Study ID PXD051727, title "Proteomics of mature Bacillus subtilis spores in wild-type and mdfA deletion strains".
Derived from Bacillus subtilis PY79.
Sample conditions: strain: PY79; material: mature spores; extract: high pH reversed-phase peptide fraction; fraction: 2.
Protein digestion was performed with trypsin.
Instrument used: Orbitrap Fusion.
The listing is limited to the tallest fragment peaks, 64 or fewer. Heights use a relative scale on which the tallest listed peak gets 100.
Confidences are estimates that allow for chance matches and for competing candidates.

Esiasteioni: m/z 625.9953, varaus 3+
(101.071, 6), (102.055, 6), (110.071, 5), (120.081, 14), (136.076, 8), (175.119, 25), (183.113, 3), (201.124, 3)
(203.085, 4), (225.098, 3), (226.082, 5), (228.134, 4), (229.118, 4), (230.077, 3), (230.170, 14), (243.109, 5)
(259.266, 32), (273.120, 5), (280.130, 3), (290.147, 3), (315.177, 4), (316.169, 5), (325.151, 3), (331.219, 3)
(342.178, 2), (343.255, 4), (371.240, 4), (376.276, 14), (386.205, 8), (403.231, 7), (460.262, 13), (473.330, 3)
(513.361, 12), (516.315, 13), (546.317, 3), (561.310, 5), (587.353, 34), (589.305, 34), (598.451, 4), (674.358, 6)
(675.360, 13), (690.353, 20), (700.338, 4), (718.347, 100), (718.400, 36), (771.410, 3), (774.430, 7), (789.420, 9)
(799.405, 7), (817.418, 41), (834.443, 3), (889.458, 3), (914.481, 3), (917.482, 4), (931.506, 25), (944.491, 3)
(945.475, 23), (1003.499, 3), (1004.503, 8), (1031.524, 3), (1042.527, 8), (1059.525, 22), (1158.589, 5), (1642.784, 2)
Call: (+229.16)-TEEEVQNVMAILDR [very high]
Modifications: a TMT 6/10/11-plex tag on the N-terminus; Elemental formula: C76[13C]4H135N20[15N]O28S; Calculated monoisotopic mass: 1874.9611 Da; Error: +1.6 ppm; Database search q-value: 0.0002; From protein: Alanine racemase 1 (alr1, P10725); Location: 142-155; Neutral mass: 1874.964 Da; Residues the ladder does not order: none
Peaks accounted for: 718.35 is b4 | 817.42 is b5 | 718.40 is y6 | 589.31 is b3 | 587.35 is y5 | 175.12 is y1 | 931.51 is y8 | 945.48 is b6 | 1059.53 is b7 | 690.35 is a4 | 230.17 is cleaved tag | 516.32 is y4 | 460.26 is b2 | 789.42 is a5 | 386.21 is y3-NH3 | 403.23 is y3 | 799.41 is b5-H2O | 102.06 is E immonium | 101.07 is Q immonium | 243.11 is int. QN | 561.31 is a3 | 273.12 is y2-NH3 | 316.17 is int. MAI | 1158.59 is b8 | 203.09 is int. MA | 228.13 is int. VQ | 229.12 is int. EV | 917.48 is a6 | 700.34 is b4-H2O | 914.48 is y8-NH3 | 290.15 is y2 | 1031.52 is a7 | 331.22 is b1 | 201.12 is int. EV-CO | 342.18 is int. VQN